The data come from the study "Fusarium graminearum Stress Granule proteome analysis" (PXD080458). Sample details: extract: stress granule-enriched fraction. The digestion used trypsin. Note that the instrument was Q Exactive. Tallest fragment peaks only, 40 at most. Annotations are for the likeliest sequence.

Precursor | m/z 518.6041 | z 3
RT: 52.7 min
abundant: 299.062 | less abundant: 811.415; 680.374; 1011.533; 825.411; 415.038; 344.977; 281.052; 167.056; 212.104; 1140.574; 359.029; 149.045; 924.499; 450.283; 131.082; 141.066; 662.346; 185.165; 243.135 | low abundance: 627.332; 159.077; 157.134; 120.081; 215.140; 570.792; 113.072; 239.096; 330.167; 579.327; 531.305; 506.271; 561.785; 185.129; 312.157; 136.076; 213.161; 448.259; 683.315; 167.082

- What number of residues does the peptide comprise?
  A total of 14 residues.

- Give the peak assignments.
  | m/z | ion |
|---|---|
| 450.28 | y3+ |
| 579.33 | y4+ |
| 680.37 | y5+ |
| 811.42 | y6+ |
| 924.50 | y7+ |
| 1011.53 | y8+ |
| 506.27 | y8++ |
| 1140.57 | y9+ |
| 570.79 | y9++ |
| 627.33 | y10++ |
| 159.08 | b2+ |
| 561.79 | y9-H2O++ |
| 141.07 | b2-H2O+ |
| 212.10 | b3-H2O+ |
| 131.08 | a2+ |
| 312.16 | int(LES-H2O) |
| 330.17 | int(LES) |
| 120.08 | imm F |

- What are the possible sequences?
  GTAALESLMTEFRK [very strong, 99%]

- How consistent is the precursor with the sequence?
  -0.9 ppm, based on a calculated m/z of 518.6046.

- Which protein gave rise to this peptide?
  Probable endonuclease LCL3 (FUG_LOCUS55325, A0A2H3G8M2, Gibberella zeae), residues 669 to 682.

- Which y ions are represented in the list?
  y3, y4, y5, y6, y7, y8, y9 and y10.

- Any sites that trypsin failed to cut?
  1, namely after R13.